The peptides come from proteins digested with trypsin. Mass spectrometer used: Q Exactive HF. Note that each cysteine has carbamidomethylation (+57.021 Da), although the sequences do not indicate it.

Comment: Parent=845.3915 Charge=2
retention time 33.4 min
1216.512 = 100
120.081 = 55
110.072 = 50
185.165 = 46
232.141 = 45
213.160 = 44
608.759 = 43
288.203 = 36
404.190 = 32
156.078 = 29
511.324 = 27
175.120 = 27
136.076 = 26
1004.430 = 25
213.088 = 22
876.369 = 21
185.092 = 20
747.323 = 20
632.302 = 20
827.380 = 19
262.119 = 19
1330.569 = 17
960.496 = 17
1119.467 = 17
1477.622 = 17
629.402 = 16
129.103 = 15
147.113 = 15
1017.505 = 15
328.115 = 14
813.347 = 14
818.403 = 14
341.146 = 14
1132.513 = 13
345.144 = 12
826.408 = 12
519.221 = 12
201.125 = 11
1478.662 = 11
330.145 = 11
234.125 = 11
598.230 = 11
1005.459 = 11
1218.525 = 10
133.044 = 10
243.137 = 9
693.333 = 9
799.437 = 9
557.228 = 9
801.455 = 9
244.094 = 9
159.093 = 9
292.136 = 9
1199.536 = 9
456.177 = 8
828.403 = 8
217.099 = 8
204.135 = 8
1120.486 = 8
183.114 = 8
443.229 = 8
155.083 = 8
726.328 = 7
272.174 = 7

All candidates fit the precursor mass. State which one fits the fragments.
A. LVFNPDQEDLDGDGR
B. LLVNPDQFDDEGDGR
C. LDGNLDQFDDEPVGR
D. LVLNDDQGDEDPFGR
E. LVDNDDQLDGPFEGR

Chosen: A (LVFNPDQEDLDGDGR).

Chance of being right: 99%
Annotation:
175.120,y1
232.141,y2
404.190,y4
519.221,y5
632.302,y6
747.323,y7
876.369,y8
1004.430,y9
1119.467,y10
1216.512,y11
608.759,y11²⁺
1477.622,y13
213.160,b2
330.145,y3-NH3
185.165,a2
185.092,internal PD-CO
213.088,internal PD
234.125,internal FN-CO
244.094,internal DQ
262.119,internal FN
341.146,internal PDQ
120.081,immonium F